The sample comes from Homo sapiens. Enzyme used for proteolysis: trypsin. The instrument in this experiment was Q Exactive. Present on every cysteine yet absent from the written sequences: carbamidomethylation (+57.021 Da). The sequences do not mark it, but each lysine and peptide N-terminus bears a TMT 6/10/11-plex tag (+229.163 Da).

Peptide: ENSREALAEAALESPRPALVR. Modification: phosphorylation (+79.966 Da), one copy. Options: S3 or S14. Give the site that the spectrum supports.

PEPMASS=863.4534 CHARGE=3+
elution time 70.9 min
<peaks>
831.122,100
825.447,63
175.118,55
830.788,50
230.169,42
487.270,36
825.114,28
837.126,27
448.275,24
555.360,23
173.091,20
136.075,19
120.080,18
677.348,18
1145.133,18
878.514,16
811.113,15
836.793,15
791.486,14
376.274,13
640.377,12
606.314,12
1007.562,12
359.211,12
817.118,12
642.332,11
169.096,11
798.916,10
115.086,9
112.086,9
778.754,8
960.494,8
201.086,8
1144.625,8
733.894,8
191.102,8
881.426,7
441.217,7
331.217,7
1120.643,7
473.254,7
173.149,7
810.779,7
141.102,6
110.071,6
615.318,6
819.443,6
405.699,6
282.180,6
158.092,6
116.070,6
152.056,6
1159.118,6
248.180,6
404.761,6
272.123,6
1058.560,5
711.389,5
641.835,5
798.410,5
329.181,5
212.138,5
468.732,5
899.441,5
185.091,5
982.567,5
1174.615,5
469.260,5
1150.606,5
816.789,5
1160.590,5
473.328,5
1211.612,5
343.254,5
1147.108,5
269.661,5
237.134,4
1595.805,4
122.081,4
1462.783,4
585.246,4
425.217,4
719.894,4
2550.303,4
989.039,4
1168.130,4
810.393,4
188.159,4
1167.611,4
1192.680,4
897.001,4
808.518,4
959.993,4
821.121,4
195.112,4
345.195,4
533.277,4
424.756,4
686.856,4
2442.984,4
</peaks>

Modified at S3: ENS[+79.9663]REALAEAALESPRPALVR. The evidence from y8(2+) at 448.275, y12(2+) at 640.377 and y17(2+) at 897.001 fits S3 and not S14.

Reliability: very strong, 99%
Annotation: 175.118: y1, 555.360: y5, 808.518: y7, 404.761: y7(2+), 448.275: y8(2+), 640.377: y12(2+), 897.001: y17(2+), 1058.560: y19(2+), 359.211: b1, 473.254: b2, 158.092: y1-17, 791.486: y7-17, 878.514: y8-17, 1007.562: y9-17, 1120.643: y10-17, 1462.783: y14-17, 1211.612: b9-98, 606.314: b9-98(2+), 641.835: b10-98(2+), 677.348: b11-98(2+), 733.894: b12-98(2+), 1595.805: b13-98, 798.410: b13-98(2+), 331.217: a1, 830.788: p-98(3+), 272.123: internal AEA, 282.180: internal PAL, 112.086: imm(R-17), 230.169: whole tag, 798.916: b13-98(2+)+i, 831.122: p-98(3+)+i